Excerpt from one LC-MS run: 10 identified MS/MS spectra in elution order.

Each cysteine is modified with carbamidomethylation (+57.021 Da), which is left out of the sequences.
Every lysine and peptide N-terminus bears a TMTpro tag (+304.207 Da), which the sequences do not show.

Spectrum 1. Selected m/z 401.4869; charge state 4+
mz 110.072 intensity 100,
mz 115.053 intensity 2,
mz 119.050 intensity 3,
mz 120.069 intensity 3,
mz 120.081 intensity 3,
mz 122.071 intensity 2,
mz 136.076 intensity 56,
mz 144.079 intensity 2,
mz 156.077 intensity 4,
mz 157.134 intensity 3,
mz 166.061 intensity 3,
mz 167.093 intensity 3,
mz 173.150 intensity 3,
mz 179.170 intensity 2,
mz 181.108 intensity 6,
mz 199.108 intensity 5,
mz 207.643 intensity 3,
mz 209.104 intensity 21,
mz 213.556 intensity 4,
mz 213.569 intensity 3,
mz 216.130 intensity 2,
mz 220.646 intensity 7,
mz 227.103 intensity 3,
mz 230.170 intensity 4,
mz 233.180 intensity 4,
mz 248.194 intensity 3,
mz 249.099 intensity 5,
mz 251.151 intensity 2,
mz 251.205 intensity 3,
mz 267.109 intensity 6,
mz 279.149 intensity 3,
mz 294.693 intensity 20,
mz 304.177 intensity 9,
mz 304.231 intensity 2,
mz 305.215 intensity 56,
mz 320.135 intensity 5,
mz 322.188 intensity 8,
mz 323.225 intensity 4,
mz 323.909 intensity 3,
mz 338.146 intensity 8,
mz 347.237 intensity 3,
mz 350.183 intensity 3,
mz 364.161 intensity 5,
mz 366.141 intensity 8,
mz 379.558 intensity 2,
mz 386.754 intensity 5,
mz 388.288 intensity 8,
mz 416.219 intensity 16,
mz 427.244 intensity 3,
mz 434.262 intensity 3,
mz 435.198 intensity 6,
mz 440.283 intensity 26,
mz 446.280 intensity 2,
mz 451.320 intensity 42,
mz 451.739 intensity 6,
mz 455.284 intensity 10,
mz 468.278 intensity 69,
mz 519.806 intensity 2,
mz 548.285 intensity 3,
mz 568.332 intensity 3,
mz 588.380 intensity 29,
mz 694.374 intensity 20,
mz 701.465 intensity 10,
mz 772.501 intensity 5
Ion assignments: imm(H) (110.072), imm(Y) (136.076), internal HA-CO (181.108), internal PE-CO (199.108), internal HA (209.104), internal PE (227.103), internal EH-H2O (249.099), internal IH (251.151), internal EH (267.109), y2++ (294.693), cleaved tag (305.215), internal EHA-H2O (320.135), internal HAI (322.188), internal EHA (338.146), internal PEH (364.161), y4++ (386.754), b4++ (416.219), internal PEHA (435.198), a1 (440.283), y1 (451.320), b5++ (451.739), y5++ (455.284), b1 (468.278), y6++ (519.806), internal PEHAI (548.285), y7++ (568.332), y2 (588.380), b3 (694.374), y3 (701.465), y4 (772.501)
Ranking:
#1 YPEHAIHK	99%
Modified residues: only the fixed ones; Chemical formula: C62[13C]14H117N15[15N]4O18; Bonds covered: 7 of 7; From protein: DNA replication licensing factor MCM5 (MCM5, P33992); Observed mass: 1601.918 Da

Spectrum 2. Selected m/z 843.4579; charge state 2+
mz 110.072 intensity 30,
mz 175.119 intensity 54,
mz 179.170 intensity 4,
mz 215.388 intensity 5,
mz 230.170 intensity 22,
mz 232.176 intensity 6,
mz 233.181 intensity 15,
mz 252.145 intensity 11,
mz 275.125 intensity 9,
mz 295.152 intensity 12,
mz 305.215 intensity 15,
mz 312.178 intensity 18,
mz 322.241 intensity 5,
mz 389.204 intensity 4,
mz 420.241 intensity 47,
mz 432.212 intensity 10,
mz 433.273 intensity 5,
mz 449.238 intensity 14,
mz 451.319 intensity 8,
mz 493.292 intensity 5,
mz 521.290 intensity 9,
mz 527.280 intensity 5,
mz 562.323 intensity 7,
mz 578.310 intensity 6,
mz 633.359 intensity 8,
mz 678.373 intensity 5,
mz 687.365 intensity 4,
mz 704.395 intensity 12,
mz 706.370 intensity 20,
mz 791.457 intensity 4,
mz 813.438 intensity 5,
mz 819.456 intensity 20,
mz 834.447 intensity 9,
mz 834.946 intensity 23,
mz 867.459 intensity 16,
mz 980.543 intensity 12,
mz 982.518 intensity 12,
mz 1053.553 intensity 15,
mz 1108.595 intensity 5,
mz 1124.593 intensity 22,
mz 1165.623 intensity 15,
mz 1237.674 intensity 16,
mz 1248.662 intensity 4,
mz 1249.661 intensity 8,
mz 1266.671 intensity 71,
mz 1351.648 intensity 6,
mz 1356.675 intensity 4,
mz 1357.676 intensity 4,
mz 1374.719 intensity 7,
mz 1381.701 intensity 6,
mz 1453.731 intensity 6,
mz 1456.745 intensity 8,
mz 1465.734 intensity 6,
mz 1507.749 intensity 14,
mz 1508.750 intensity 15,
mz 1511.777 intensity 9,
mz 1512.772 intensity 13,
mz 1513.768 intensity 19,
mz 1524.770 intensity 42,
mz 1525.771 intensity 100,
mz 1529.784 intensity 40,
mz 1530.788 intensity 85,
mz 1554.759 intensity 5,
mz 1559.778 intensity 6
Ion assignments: imm(H) (110.072), y1 (175.119), internal HH (275.125), y2-NH3 (295.152), cleaved tag (305.215), y2 (312.178), b1 (420.241), y3-NH3 (432.212), y3 (449.238), a2 (493.292), b2 (521.290), y4 (562.323), b3 (578.310), y5 (633.359), a4 (678.373), y6-NH3 (687.365), y6 (704.395), b4 (706.370), a5 (791.457), b5 (819.456), precursor-H2O++ (834.447), precursor-NH3++ (834.946), y7 (867.459), y8 (980.543), b6 (982.518), b7 (1053.553), y9 (1108.595), b8 (1124.593), y10 (1165.623), b9 (1237.674), y11-H2O (1248.662), y11 (1266.671)
Ranking:
#1 DTGQLYAALHHR	99%
Modified residues: only the fixed ones; Chemical formula: C68[13C]7H117N21[15N]2O21; Bonds covered: 11 of 11; From protein: Ran-binding protein 3 (RANBP3, Q9H6Z4); Observed mass: 1684.901 Da

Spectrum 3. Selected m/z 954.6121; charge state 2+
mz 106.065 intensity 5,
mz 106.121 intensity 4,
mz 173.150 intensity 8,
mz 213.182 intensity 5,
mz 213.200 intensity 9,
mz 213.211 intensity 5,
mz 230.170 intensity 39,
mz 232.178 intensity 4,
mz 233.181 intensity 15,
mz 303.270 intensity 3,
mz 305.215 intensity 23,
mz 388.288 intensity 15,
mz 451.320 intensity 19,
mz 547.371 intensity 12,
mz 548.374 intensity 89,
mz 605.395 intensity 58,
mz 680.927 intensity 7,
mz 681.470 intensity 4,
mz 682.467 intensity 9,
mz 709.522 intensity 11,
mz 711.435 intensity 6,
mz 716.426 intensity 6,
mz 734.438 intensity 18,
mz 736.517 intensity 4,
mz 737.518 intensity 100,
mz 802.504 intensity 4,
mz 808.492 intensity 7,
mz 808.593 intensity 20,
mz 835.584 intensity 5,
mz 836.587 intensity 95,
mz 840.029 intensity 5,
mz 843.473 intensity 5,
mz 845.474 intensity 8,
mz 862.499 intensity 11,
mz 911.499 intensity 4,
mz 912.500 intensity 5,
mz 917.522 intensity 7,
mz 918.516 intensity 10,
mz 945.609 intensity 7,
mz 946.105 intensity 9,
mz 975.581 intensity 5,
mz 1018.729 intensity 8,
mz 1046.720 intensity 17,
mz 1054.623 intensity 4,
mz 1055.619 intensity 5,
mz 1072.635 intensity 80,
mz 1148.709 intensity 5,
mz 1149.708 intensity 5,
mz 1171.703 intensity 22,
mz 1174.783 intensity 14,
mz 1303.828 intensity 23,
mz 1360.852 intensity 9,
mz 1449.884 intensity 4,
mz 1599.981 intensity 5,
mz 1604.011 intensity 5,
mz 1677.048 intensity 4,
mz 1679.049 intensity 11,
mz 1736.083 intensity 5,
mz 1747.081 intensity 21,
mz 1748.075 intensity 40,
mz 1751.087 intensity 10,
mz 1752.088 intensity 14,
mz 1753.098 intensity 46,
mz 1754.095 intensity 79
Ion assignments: cleaved tag (305.215), y1 (451.320), y2 (548.374), y3 (605.395), b7++ (680.927), a1 (709.522), y4-H2O (716.426), y4 (734.438), b1 (737.518), a2 (808.593), b2 (836.587), y5-NH3 (845.474), y5 (862.499), precursor-H2O++ (945.609), precursor-NH3++ (946.105), y6 (975.581), a4 (1018.729), b4 (1046.720), y7-H2O (1054.623), y7-H2O M+1 (1055.619), y7 (1072.635), y8 (1171.703), b5 (1174.783), b6 (1303.828), b7 (1360.852)
Ranking:
#1 KVPLQEGPK	99%
Modified residues: only the fixed ones; Chemical formula: C69[13C]21H153N15[15N]6O22; Bonds covered: 8 of 8; From protein: Tyrosine-protein phosphatase non-receptor type 12 (PTPN12, Q05209); Observed mass: 1907.210 Da

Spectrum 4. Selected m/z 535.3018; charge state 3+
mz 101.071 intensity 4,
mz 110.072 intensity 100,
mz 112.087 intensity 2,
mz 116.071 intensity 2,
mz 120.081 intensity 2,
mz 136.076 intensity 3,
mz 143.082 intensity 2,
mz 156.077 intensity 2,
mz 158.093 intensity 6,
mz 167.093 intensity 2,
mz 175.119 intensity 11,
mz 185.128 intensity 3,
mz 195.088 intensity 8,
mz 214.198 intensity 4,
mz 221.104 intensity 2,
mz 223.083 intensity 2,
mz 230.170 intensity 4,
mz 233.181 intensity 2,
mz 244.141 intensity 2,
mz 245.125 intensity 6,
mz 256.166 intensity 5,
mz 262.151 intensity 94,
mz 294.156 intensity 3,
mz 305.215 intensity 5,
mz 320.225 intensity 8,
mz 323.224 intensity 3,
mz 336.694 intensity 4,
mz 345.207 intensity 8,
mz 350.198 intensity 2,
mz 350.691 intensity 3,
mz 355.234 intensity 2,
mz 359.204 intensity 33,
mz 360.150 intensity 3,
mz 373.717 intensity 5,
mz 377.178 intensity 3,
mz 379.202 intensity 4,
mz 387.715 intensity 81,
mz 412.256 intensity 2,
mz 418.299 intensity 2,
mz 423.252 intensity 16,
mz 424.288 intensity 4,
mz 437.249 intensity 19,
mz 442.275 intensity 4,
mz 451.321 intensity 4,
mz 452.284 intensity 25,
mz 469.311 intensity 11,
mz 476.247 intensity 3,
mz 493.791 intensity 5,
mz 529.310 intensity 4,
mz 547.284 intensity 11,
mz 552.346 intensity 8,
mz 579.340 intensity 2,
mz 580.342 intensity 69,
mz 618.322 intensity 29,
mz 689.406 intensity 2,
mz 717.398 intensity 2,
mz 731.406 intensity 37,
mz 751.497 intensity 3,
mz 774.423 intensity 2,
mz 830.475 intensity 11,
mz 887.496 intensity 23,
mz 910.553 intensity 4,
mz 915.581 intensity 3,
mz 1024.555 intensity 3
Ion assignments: imm(Q) (101.071), imm(H) (110.072), imm(R-NH3) (112.087), imm(F) (120.081), internal AA (143.082), y1-NH3 (158.093), internal HG-CO (167.093), y1 (175.119), internal IA (185.128), internal HG (195.088), y2-H2O (244.141), y2-NH3 (245.125), internal IAA (256.166), y2 (262.151), internal HGV (294.156), cleaved tag (305.215), b3-H2O++ (350.198), b3-NH3++ (350.691), internal VIAA (355.234), b3++ (359.204), y3-NH3 (360.150), y3 (377.178), b4-NH3++ (379.202), b4++ (387.715), a1 (424.288), b5++ (437.249), b1 (452.284), y4 (476.247), b6++ (493.791), b7++ (529.310), y5 (547.284), a2 (552.346), b2 (580.342), y6 (618.322), a3 (689.406), b3 (717.398), y7 (731.406), b4 (774.423), y8 (830.475), y9 (887.496), y10 (1024.555)
Ranking:
#1 FQHGVIAAVDSR	99%
Modified residues: only the fixed ones; Chemical formula: C65[13C]7H115N19[15N]2O20; Bonds covered: 11 of 11; From protein: Proteasome subunit beta type-8 (PSMB8, P28062); Observed mass: 1602.884 Da

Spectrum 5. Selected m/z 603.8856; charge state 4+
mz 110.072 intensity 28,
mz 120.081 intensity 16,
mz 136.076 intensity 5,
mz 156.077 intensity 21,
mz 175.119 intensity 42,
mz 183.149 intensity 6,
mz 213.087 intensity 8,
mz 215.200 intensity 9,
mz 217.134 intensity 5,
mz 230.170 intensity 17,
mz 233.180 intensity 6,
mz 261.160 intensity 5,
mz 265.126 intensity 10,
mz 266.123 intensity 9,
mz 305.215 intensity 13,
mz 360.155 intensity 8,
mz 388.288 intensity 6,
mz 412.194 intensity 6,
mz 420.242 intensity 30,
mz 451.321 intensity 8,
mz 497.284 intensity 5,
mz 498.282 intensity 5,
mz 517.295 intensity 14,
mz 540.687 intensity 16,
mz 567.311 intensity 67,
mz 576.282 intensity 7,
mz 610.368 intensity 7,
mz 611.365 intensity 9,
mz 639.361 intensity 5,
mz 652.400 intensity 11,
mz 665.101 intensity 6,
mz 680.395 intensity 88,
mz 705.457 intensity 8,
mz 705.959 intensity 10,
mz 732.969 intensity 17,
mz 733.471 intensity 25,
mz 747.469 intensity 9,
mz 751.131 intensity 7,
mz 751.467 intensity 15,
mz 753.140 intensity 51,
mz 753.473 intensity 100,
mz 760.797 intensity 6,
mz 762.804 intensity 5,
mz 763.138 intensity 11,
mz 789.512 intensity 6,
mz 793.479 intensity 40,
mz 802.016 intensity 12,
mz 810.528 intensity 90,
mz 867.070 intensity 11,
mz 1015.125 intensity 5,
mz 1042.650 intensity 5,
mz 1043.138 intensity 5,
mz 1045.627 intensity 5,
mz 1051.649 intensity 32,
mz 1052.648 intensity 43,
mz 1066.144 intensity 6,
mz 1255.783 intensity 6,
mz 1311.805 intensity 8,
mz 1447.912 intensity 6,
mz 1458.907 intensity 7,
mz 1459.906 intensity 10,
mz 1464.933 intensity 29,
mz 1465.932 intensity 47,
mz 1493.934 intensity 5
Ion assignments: imm(F) (120.081), y1 (175.119), internal FL (261.160), cleaved tag (305.215), b1 (420.242), y9+++ (540.687), b2 (567.311), a3 (652.400), y12+++ (665.101), b3 (680.395), y7++ (705.457), y7++ M+1 (705.959), b4 (793.479), y9-NH3++ (802.016), y9++ (810.528), y10++ (867.070)
Ranking:
#1 DFLIPIGKAKIER	98%
Modified residues: only the fixed ones; Chemical formula: C94[13C]21H193N21[15N]6O27; Bonds covered: 6 of 12; From protein: Pyruvate dehydrogenase E1 component subunit beta, mitochondrial (PDHB, P11177); Observed mass: 2411.513 Da

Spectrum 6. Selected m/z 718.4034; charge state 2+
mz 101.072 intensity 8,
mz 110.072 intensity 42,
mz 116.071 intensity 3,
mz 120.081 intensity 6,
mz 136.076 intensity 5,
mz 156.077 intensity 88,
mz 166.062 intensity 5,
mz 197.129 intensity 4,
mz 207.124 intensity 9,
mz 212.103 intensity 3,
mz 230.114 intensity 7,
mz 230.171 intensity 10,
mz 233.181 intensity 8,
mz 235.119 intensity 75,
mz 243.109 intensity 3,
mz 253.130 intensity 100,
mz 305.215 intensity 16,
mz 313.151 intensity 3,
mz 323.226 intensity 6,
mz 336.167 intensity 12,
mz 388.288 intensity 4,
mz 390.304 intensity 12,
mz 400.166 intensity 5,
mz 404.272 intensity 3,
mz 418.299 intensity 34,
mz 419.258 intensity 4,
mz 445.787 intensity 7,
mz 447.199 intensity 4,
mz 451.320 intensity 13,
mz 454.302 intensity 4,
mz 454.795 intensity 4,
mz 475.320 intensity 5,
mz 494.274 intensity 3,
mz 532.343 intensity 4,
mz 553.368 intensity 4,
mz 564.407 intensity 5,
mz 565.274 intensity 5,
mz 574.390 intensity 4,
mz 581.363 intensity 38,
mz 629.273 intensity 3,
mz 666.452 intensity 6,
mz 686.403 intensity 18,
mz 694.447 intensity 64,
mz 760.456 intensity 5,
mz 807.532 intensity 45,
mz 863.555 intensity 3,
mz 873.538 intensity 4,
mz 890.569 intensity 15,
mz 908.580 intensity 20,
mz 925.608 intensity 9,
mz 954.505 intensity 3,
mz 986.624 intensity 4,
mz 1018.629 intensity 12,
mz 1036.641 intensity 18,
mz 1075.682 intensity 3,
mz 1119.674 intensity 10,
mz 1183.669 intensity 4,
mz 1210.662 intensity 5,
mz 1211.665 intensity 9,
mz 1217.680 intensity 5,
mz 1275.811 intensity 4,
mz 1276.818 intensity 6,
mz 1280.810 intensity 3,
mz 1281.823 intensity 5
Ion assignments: imm(Q) (101.072), imm(H) (110.072), imm(Y) (136.076), y1 (156.077), internal TQ-H2O (212.103), internal TQ (230.114), y2-H2O (235.119), y2 (253.130), cleaved tag (305.215), y3-CH4SO (336.167), a1 (390.304), y3 (400.166), b1 (418.299), a2 (553.368), y5-CH4SO (565.274), b2 (581.363), y5 (629.273), a3 (666.452), precursor-CH4SO++ (686.403), b3 (694.447), b4 (807.532), b5-H2O (890.569), b5 (908.580), y8-CH4SO (954.505), b6-H2O (1018.629), b6 (1036.641), b7-CH4SO (1119.674), b7 (1183.669)
Ranking:
#1 LYLLTQM(+15.99)PH	99%
Modified residues: oxidation on M7; Chemical formula: C60[13C]7H107N13[15N]2O17S; Bonds covered: 8 of 8; From protein: TRPM8 channel-associated factor 1 (TCAF1, Q9Y4C2); Observed mass: 1434.792 Da

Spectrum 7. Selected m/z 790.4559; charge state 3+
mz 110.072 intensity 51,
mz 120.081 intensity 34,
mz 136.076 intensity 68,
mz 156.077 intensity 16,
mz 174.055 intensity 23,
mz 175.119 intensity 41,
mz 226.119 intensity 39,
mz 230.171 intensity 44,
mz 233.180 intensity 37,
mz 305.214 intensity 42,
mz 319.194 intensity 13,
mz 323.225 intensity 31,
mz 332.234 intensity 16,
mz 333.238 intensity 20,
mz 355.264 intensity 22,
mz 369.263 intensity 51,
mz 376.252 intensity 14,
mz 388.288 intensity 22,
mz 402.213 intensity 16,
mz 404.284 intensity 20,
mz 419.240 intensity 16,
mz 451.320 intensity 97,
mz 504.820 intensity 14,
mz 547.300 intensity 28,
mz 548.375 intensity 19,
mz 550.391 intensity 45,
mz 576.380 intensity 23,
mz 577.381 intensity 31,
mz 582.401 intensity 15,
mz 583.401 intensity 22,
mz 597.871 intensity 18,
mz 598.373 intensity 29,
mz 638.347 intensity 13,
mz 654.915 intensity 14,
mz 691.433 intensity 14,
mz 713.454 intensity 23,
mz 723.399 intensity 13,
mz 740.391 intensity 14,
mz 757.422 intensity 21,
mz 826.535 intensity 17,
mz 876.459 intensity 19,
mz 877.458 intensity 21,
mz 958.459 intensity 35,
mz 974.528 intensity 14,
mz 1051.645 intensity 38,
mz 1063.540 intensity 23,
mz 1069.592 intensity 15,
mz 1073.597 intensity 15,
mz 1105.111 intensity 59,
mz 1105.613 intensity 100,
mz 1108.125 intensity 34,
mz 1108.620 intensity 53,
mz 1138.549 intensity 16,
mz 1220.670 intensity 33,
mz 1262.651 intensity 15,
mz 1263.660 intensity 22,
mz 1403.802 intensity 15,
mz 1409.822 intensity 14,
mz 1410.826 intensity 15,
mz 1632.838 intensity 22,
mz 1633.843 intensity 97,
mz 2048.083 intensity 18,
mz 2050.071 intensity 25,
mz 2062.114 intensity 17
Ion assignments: imm(F) (120.081), y1 (175.119), cleaved tag (305.214), b1++ (369.263), y3-NH3 (402.213), y3 (419.240), b4++ (504.820), y4 (547.300), b6++ (597.871), y7 (876.459), y7 M+1 (877.458), y10 (1262.651), y10 M+1 (1263.660), y14 (1632.838)
Ranking:
#1 KPSSVSLWSLEQPFR	90%
Modified residues: only the fixed ones; Chemical formula: C97[13C]14H175N23[15N]4O29; Bonds covered: 8 of 14; From protein: Phosphatidylinositol 4,5-bisphosphate 3-kinase catalytic subunit delta isoform (PIK3CD, O00329); Observed mass: 2368.346 Da

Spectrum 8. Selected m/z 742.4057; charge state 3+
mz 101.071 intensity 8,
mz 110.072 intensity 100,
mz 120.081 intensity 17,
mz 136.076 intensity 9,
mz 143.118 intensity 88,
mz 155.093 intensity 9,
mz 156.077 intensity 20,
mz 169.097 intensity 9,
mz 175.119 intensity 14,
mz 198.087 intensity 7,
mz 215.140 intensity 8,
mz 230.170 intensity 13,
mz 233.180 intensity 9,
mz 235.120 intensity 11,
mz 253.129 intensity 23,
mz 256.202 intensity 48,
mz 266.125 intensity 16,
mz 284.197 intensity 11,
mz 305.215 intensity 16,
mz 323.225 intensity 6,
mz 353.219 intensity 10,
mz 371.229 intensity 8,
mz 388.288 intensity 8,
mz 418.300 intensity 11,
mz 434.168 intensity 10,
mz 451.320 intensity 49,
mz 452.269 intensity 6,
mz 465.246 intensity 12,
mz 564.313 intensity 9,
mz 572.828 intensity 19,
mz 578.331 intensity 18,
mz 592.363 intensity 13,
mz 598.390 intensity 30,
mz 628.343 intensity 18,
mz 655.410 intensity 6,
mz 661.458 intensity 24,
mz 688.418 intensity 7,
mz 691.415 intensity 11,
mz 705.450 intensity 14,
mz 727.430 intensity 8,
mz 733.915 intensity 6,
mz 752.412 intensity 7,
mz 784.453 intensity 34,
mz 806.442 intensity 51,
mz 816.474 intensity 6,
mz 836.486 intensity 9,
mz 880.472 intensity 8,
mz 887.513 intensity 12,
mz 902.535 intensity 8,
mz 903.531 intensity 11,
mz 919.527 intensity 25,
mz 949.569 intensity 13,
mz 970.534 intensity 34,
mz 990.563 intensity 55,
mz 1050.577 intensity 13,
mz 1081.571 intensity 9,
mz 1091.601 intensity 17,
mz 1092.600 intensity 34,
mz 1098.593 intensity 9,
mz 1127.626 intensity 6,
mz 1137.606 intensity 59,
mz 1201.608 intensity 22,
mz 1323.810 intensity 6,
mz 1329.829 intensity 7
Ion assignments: imm(Q) (101.071), imm(H) (110.072), imm(F) (120.081), internal HQ (266.125), cleaved tag (305.215), y1 (451.320), b1 (465.246), b7++ (564.313), b2 (578.331), y2 (598.390), b8++ (628.343), b3 (691.415), y3 (727.430), y4 (784.453), b4 (806.442), b5 (919.527), y5 (970.534), b6 (990.563), y6-NH3 (1081.571), y6 (1098.593), b7 (1127.626)
Ranking:
#1 CILDLAHQWGEFK	99%
Modified residues: only the fixed ones; Chemical formula: C90[13C]14H159N21[15N]4O26S; Bonds covered: 12 of 12; From protein: Branched-chain-amino-acid aminotransferase, cytosolic (BCAT1, P54687); Observed mass: 2224.195 Da

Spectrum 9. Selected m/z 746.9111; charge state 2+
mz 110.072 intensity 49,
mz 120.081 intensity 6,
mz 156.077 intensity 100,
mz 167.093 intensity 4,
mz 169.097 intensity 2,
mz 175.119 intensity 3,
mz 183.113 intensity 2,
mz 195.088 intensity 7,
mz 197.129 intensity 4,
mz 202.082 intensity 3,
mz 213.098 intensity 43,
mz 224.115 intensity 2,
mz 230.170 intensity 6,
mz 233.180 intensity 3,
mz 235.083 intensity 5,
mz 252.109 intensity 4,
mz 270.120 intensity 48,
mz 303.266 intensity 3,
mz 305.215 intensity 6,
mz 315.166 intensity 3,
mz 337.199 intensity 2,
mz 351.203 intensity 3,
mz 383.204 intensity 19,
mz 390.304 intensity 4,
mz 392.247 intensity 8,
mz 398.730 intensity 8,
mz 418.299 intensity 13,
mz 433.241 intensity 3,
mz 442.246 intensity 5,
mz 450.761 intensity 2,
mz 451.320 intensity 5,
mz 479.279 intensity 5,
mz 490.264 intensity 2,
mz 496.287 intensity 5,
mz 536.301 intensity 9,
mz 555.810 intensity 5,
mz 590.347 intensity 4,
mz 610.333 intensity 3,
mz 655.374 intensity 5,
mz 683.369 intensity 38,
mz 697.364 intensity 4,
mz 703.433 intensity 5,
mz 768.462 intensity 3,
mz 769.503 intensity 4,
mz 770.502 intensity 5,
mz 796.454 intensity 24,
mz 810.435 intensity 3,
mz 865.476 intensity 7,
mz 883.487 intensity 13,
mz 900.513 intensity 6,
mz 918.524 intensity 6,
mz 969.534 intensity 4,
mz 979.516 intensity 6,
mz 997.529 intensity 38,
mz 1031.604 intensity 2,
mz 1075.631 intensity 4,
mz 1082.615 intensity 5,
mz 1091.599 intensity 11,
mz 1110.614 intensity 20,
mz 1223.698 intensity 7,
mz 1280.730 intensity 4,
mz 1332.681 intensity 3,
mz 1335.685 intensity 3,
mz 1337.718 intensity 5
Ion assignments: imm(H) (110.072), imm(F) (120.081), y1 (156.077), y2-H2O (195.088), internal SN (202.082), y2 (213.098), y3-H2O (252.109), y3 (270.120), cleaved tag (305.215), internal LSN (315.166), y4 (383.204), b1 (392.247), b2 (479.279), y5 (496.287), b3 (536.301), y6 (610.333), a4 (655.374), b4 (683.369), y7 (697.364), a5 (768.462), b5 (796.454), b6-H2O (865.476), b6 (883.487), a7 (969.534), b7-H2O (979.516), b7 (997.529), a8 (1082.615), b8 (1110.614), b9 (1223.698), b10 (1280.730)
Ranking:
#1 SSGFLSNLLGGH	99%
Modified residues: only the fixed ones; Chemical formula: C60[13C]7H106N16[15N]2O20; Bonds covered: 11 of 11; From protein: Reticulophagy regulator 1 (RETREG1, Q9H6L5); Observed mass: 1491.808 Da

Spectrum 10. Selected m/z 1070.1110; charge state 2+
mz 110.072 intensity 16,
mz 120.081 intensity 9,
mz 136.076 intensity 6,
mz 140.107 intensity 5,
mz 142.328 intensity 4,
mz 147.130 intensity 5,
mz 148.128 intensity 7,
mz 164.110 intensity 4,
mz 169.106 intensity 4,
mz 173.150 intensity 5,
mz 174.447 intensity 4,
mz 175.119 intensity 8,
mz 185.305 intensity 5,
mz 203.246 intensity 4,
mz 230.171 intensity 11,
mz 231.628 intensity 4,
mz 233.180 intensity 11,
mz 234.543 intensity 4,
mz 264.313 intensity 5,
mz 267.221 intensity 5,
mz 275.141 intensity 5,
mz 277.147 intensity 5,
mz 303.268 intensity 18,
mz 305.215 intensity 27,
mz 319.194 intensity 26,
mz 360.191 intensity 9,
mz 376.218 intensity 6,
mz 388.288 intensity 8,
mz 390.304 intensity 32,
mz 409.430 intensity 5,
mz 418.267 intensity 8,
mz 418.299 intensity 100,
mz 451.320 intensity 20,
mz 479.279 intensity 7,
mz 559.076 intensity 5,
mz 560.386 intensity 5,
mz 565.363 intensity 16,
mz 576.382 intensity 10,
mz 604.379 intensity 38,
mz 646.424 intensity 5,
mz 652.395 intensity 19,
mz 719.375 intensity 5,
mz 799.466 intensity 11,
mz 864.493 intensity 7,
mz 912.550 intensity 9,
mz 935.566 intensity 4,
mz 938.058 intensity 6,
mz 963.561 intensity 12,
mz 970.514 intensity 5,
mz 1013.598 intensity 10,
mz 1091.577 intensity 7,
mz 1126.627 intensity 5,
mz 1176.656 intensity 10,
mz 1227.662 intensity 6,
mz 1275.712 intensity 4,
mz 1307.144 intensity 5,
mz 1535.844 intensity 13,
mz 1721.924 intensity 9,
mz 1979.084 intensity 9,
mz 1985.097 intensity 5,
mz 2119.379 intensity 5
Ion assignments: imm(F) (120.081), imm(Y) (136.076), cleaved tag (305.215), internal PYV (360.191), a1 (390.304), b1 (418.299), y1 (451.320), y2 (565.363), a2 (576.382), b2 (604.379), y3 (652.395), y4 (799.466), b4 (864.493), y5 (912.550), a5 (935.566), b5 (963.561), y6 (1013.598), b6 (1126.627), y7 (1176.656), b7 (1227.662), y10 (1535.844), y11 (1721.924)
Ranking:
#1 IWPYVYTLFSNK	99%
Modified residues: only the fixed ones; Chemical formula: C93[13C]14H157N17[15N]4O24; Bonds covered: 10 of 11; From protein: Adenylate kinase 4, mitochondrial (AK4, P27144); Observed mass: 2138.207 Da

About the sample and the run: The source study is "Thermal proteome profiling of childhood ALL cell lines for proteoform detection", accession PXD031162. The biological source of the sample is Homo sapiens. Thermal proteome profiling of 20 childhood B cell precursor acute lymphoblastic leukemia cell lines was used to detect functional proteoform groups from peptide melting curves and to link proteoform thermal stability to drug sensitivity. Each TMTpro 16-plex set combines eight heating temperatures (41–63 °C) of two cell lines and was deeply fractionated by HiRIEF before LC-MS/MS. Sample conditions: material: cells; health: childhood B cell precursor acute lymphoblastic leukemia; extract: soluble protein after heat treatment; fraction: 55. Peptides were produced with trypsin as the protease. The spectra come from Q Exactive HF, and fragmentation was by HCD.